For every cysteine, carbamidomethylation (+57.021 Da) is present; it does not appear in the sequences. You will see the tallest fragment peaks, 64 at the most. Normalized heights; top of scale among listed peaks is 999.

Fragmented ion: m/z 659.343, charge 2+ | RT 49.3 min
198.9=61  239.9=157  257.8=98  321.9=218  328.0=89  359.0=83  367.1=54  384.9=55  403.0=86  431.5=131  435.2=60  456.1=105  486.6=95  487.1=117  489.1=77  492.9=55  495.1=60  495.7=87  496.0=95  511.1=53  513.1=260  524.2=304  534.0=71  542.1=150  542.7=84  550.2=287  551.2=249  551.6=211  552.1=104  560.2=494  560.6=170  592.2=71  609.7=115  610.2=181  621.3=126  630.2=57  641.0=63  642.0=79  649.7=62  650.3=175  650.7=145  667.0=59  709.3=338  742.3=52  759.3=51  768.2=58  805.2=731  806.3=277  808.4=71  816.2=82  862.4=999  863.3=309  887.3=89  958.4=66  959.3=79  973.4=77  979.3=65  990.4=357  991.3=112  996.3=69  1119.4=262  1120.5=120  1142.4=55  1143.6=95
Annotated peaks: 321.9 -> y2+ +FR | 435.2 -> y3+ +I | 550.2 -> y4+ +D | 621.3 -> y5+ +A | 805.2 -> y7+ +PS | 862.4 -> y8+ +G | 431.5 -> y8++ | 990.4 -> y9+ +Q | 495.7 -> y9++ | 1119.4 -> y10+ +E | 560.2 -> y10++ | 609.7 -> y11++ +V | 198.9 -> b2+ +VV | 328.0 -> b3+ +E | 456.1 -> b4+ +Q | 513.1 -> b5+ +G | 610.2 -> b6+ +P | 768.2 -> b8+ +SA | 996.3 -> b10+ +DI | 1143.6 -> b11+ +F | 973.4 -> y9-NH3+ | 495.1 -> b5-H2O+ | 496.0 -> b5-NH3+ | 592.2 -> b6-H2O+ | 979.3 -> b10-NH3+ | 650.3 -> precursor-H2O++ | 806.3 -> y7+ isotope | 863.3 -> y8+ isotope | 991.3 -> y9+ isotope | 1120.5 -> y10+ isotope
Shortlist: {"VVEQGPSADIFR": 0.99}
Molecular formula: C58H92N16O19; Calculated mass: 1316.6725 Da; Explained intensity: 63%; Residues whose order the peaks leave open: none

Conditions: Organism: Rhizobium cf. leguminosarum. Conditions of this sample: material: whole cell lysate; treatment: sulfoquinovose. The peptides result from digestion with trypsin. Instrument and fragmentation method: LTQ Orbitrap Elite, CID. The fragment scans are low resolution (about ±0.5 m/z).